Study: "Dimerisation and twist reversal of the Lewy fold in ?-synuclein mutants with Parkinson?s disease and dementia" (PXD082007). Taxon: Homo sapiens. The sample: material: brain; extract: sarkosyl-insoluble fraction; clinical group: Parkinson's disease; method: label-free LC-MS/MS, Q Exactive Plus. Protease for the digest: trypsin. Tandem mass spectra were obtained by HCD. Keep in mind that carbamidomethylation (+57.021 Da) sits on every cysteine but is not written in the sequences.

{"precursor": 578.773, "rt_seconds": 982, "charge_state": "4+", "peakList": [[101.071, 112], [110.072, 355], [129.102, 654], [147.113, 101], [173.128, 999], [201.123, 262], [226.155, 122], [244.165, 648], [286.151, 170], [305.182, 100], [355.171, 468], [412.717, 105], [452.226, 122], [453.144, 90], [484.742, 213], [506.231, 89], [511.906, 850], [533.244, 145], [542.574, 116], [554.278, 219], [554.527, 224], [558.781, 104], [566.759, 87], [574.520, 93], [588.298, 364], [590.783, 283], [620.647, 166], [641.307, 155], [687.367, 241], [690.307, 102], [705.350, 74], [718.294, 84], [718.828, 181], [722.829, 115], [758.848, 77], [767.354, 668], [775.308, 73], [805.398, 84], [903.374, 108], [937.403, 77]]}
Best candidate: RES(+79.97)PPAGQKTPDSGHVSQEPK
Chance of being right: 0.99
Mods: phosphorylation on S3
Explained intensity: 61%
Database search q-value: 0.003
Precursor neutral mass: 2311.063 Da
Explained peaks: {"129.102": "y1-H2O", "244.165": "y2", "355.171": "b3-H3PO4", "588.298": "y5", "110.072": "imm H", "590.783": "y11^2", "687.367": "y6", "554.527": "parent-H3PO4^4+i", "554.278": "parent-H3PO4^4", "484.742": "y9^2", "286.151": "b2", "620.647": "y18^3", "641.307": "y12^2", "452.226": "b4-H3PO4", "226.155": "y2-H2O", "542.574": "b15^3", "101.071": "imm Q", "903.374": "b8", "412.717": "y7^2", "690.307": "b19^3", "147.113": "y1", "574.520": "parent-NH3^4", "453.144": "b3", "566.759": "b10^2", "805.398": "b8-H3PO4", "718.294": "b6", "705.350": "y13^2", "775.308": "b7"}